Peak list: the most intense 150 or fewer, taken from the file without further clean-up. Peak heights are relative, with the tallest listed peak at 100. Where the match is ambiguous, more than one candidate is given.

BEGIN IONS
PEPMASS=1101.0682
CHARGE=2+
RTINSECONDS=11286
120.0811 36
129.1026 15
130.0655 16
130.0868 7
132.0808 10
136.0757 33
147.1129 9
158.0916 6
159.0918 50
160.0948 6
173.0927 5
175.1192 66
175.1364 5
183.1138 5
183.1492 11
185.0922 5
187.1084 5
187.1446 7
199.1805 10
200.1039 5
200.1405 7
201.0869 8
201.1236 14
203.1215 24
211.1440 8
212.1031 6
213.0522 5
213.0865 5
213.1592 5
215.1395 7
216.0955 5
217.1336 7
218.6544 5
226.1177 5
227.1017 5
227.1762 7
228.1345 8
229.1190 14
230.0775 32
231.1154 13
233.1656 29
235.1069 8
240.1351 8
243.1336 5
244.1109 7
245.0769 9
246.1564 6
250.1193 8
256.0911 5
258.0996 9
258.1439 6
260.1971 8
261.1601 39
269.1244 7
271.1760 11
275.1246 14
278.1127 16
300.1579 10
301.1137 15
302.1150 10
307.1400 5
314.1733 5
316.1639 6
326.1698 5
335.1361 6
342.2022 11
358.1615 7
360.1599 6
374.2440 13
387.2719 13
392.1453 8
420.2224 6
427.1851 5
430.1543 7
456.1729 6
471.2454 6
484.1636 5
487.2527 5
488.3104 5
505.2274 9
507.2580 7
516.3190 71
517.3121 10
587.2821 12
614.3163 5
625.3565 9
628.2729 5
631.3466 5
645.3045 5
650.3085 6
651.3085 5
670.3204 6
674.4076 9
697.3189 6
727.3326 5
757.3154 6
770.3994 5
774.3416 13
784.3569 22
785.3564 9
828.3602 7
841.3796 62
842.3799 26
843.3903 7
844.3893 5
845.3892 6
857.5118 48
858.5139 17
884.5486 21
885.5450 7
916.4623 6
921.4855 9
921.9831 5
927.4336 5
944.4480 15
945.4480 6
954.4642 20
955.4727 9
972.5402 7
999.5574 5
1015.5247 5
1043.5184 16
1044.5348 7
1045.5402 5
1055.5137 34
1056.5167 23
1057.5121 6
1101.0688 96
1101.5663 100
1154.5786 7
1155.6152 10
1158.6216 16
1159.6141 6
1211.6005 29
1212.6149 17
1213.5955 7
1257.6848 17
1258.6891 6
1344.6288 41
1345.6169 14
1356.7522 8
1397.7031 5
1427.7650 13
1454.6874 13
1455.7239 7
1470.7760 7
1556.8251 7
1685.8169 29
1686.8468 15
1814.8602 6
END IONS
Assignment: MVEREEAVVWDILDEVIR
Estimated confidence: 0.99
Runners-up: n/a
Modifications: none; Monoisotopic mass: 2200.1198 Da; Backbone bonds with an ion: 13 of 17; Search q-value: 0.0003; From protein: DNA-directed RNA polymerase subunit beta' (rpoC, B4EYU8); Location: 400-417; Species: Proteus mirabilis; Neutral mass: 2200.122 Da
Fragment matches:
- y1-17, 158.0916
- Imm-W, 159.0918
- Imm-W iso1, 160.0948
- y1, 175.1192
- a2, 203.1215
- b2, 231.1154
- y2-17, 271.1760
- int. EAV, 300.1579
- int. DIL, 342.2022
- int. LDE, 358.1615
- b3, 360.1599
- y3, 387.2719
- int. ILDE, 471.2454
- y4, 516.3190
- y5-17, 614.3163
- b5-17, 628.2729
- y5, 631.3466
- b5, 645.3045
- b6-17, 757.3154
- y13-17^2, 770.3994
- b6, 774.3416
- b7-17, 828.3602
- b7, 845.3892
- y7, 857.5118
- y7 iso1, 858.5139
- a8, 916.4623
- y15^2, 921.4855
- y15^2 iso1, 921.9831
- b8-17, 927.4336
- b8, 944.4480
- b8 iso1, 945.4480
- y8, 972.5402
- a9, 1015.5247
- b9, 1043.5184
- parent^2, 1101.0688
- parent^2 iso1, 1101.5663
- y9, 1158.6216
- b10-18, 1211.6005
- y10, 1257.6848
- y10 iso1, 1258.6891
- b11, 1344.6288
- y11, 1356.7522
- y12, 1427.7650
- y13, 1556.8251
- b14, 1685.8169
- b15, 1814.8602

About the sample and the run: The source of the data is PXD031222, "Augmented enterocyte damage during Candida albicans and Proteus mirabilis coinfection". Species in the dataset: Candida albicans and Proteus mirabilis HI4320. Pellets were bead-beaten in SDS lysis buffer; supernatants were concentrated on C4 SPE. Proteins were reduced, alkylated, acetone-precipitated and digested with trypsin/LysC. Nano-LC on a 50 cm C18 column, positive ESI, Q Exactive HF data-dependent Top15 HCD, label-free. Experimental condition: strain: HI4320; medium: KBM cell culture medium; treatment: none (unconditioned medium); time: 5 h. Cleaved with trypsin. MS used: Q Exactive HF.